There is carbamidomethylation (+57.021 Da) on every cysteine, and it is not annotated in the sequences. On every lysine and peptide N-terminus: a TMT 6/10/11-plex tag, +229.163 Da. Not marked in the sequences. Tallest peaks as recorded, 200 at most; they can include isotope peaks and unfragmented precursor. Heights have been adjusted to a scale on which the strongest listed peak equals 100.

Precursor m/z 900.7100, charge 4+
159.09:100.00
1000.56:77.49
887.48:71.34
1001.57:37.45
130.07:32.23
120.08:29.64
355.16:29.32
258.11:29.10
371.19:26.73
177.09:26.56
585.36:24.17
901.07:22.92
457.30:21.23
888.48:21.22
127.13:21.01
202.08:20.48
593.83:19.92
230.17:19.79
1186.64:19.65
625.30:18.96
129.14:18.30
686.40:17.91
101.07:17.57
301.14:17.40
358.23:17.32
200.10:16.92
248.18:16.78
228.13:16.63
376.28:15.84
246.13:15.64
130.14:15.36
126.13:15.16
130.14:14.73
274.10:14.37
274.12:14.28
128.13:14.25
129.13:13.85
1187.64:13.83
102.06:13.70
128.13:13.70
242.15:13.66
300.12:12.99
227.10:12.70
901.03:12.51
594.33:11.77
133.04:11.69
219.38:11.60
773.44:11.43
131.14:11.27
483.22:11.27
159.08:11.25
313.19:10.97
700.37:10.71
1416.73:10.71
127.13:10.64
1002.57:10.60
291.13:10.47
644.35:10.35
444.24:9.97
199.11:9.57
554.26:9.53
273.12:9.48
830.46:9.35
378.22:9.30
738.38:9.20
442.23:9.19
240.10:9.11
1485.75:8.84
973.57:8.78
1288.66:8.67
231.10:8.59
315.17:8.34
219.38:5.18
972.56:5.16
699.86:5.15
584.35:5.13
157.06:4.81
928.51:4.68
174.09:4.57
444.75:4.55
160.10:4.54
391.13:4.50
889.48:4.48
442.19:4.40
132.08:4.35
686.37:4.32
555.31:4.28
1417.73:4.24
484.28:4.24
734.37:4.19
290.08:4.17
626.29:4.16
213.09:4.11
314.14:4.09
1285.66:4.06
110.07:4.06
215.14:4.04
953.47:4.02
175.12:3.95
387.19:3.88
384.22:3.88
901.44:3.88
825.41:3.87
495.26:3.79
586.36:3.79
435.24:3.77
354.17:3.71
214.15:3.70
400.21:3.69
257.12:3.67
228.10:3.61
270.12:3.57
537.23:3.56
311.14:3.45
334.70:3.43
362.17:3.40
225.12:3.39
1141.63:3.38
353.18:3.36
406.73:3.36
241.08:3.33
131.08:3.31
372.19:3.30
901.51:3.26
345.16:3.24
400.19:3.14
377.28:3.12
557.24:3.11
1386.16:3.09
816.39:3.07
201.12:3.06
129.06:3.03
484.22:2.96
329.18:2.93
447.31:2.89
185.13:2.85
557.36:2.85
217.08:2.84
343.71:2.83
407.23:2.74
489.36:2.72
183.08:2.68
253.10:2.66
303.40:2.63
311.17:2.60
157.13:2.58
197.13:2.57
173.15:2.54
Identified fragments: 177.09 (y2 +SA); 291.13 (y3 +N); 358.23 (b1 +Q); 457.30 (b2 +V); 585.36 (b3 +Q); 686.40 (b4 +T); 773.44 (b5 +S); 830.46 (b6 +G); 887.48 (b7 +G); 1000.56 (b8 +L); 1186.64 (b9 +W); 1416.73 (b11 +TE); 159.08 (y2-H2O); 273.12 (y3-H2O); 274.10 (y3-NH3); 387.19 (y4-NH3); 557.36 (a3); 972.56 (a8); 202.08 (internal SGG); 228.13 (internal GGL); 311.17 (internal VQT-H2O); 313.19 (internal IAQ); 314.14 (internal SPE); 315.17 (internal LNS); 329.18 (internal VQT); 345.16 (internal CIA); 353.18 (internal IQE-H2O); 355.16 (internal PEQ); 371.19 (internal IQE); 384.22 (internal QAAI); 391.13 (internal TEC); 442.19 (internal SPEQ); 442.23 (internal AIQE); 483.22 (internal PEQQ); 484.28 (internal IQEL); 554.26 (internal PEQQA); 625.30 (internal PEQQAA); 101.07 (immonium Q); 102.06 (immonium E); 133.04 (immonium C(cam)); 159.09 (immonium W); 230.17 (intact tag); 126.13 (reporter ion); 127.13 (reporter ion); 127.13 (reporter ion); 128.13 (reporter ion); 128.13 (reporter ion); 129.13 (reporter ion); 129.14 (reporter ion); 130.14 (reporter ion); 130.14 (reporter ion); 131.14 (reporter ion); 160.10 (immonium W+i); 484.22 (internal PEQQ+i); 586.36 (b3+i); 626.29 (internal PEQQAA+i); 888.48 (b7+i); 889.48 (b7+2i); 1001.57 (b8+i); 1002.57 (b8+2i); 1187.64 (b9+i); 1417.73 (b11+i)
Interpretation: QVQTSGGLWTECIAQLSPEQQAAIQELLNSA (high, 85%)
Monoisotopic mass: 3598.8140 Da | Intensity explained: 61% | Cleavages seen: 12 of 30 | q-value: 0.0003 | Observed mass: 3598.811 Da | Stretches of unproven order: T10-E11, C12-L28, S30-A31

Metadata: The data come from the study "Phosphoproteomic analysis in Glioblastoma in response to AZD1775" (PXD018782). Origin (species): Homo sapiens. The protease used was trypsin. Fragmentation mode: HCD.